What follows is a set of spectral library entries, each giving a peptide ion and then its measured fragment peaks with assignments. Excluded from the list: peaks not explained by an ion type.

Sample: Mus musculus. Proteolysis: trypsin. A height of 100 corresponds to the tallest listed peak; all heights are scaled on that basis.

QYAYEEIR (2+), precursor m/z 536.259
```
• 264.136 | 6 = a2
• 271.174 | 3 = y2-17
• 274.119 | 2 = b2-18
• 288.202 | 2 = y2
• 345.158 | 2 = b3-18
• 346.141 | 2 = b3-17
• 422.151 | 2 = internal YEE
• 527.254 | 14 = precursor-18^2
• 546.286 | 32 = y4
• 637.262 | 2 = b5-18
• 709.352 | 69 = y5
• 762.371 | 6 = y6-18
• 780.385 | 100 = y6
• 943.443 | 13 = y7
```
Estimated probability: 99%

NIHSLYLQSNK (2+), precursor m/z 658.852
```
• 348.190 | 11 = y3
• 365.193 | 16 = b3
• 476.249 | 12 = y4
• 536.282 | 18 = y9-18^2
• 547.296 | 13 = b5-18
• 589.329 | 13 = y5
• 592.825 | 5 = y10-18^2
• 649.847 | 5 = precursor-18^2
• 711.343 | 13 = b6-17
• 728.375 | 19 = b6
• 865.479 | 14 = y7
• 934.504 | 8 = y8-18
• 952.505 | 18 = y8
• 969.505 | 6 = b8
• 1089.567 | 45 = y9
• 1316.698 | 100 = precursor
```
Estimated probability: 99%